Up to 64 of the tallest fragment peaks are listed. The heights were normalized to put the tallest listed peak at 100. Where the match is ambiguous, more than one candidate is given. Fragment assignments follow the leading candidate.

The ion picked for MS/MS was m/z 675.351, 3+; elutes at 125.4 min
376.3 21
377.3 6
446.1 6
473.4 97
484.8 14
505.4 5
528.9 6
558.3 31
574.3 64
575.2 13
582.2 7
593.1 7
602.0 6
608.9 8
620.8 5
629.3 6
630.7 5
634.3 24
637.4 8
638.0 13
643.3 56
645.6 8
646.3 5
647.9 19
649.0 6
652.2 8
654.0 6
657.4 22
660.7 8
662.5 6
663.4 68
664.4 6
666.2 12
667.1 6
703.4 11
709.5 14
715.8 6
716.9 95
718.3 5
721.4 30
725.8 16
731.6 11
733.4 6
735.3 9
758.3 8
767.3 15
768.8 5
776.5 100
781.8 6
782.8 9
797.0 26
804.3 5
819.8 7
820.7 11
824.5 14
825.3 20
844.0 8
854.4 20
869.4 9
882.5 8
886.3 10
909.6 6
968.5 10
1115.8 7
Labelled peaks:
| m/z | ion |
|---|---|
| 376.3 | y1 |
| 473.4 | y2 |
| 574.3 | y3 |
| 721.4 | y4 |
| 909.6 | y6 |
| 528.9 | y7 2+ |
| 824.5 | y12 2+ |
| 869.4 | b5 |
| 968.5 | b6 |
| 484.8 | b6 2+ |
| 558.3 | b7 2+ |
| 602.0 | b8 2+ |
| 725.8 | b10 2+ |
| 776.5 | b11 2+ |
| 825.3 | b12 2+ |
| 703.4 | y4-H2O |
| 643.3 | b9-H2O 2+ |
| 716.9 | b10-H2O 2+ |
| 575.2 | y3 M+1 |
Sequence: [+229.1629]-FC[+57.0215]FANVM[+15.9949]STFTPK[+229.1629]
Chance of being right: 99%
Modifications: a TMT 6/10/11-plex tag on the N-terminus, carbamidomethylation on C2, oxidation on M7 and a TMT 6/10/11-plex tag on K13 | Chemical formula: C87[13C]8H144N18[15N]2O24S2 | Matched intensity: 56% | Backbone bonds with an ion: 9 of 12 | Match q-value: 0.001 | From protein: Copii-coated vesicle protein (PAPYR_4655, A0ABQ8UJE8) | Residues: 90-102 | Measured neutral mass: 2023.031 Da | Residues the ladder does not order: C2-N5

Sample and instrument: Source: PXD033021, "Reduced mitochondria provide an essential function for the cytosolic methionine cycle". The sample comes from Paratrimastix pyriformis. Recorded for this sample: material: cells; tmt channels: differential centrifugation subcellular fractions (LOPIT). The enzyme used for digestion was trypsin. Mass spectrometer: Orbitrap Fusion. Fragmentation method: CID. Fragment tolerance: 0.5 m/z.